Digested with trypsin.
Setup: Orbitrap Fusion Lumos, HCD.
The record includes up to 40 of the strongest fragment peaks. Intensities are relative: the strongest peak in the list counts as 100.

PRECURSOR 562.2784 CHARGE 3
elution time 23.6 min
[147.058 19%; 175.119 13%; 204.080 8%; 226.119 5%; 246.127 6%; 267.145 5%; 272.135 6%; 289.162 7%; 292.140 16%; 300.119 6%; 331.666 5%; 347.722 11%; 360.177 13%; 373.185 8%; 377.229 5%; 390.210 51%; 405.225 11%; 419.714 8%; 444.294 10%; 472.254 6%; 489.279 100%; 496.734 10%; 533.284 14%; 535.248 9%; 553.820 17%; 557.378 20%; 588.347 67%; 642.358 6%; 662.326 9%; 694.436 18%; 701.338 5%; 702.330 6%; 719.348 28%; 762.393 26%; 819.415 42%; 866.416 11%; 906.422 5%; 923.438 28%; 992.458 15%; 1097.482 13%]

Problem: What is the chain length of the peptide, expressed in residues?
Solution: 15 amino acid residues.

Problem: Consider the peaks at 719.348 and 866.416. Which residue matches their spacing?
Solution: The peaks are 147.068 apart, matching phenylalanine (F) with residue mass 147.068.

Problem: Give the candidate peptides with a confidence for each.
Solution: {"PGHLQEGFGC[Propionamide]VVTNR": "probable"}

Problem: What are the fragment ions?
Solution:
175.12 → y1
289.16 → y2
390.21 → y3
489.28 → y4
588.35 → y5
762.39 → y6
819.42 → y7
292.14 → b3
405.23 → b4
533.28 → b5
267.15 → b5(2+)
662.33 → b6
331.67 → b6(2+)
719.35 → b7
360.18 → b7(2+)
866.42 → b8
923.44 → b9
1097.48 → b10
272.14 → y2-NH3
373.19 → y3-NH3
472.25 → y4-NH3
701.34 → b7-H2O
377.23 → a4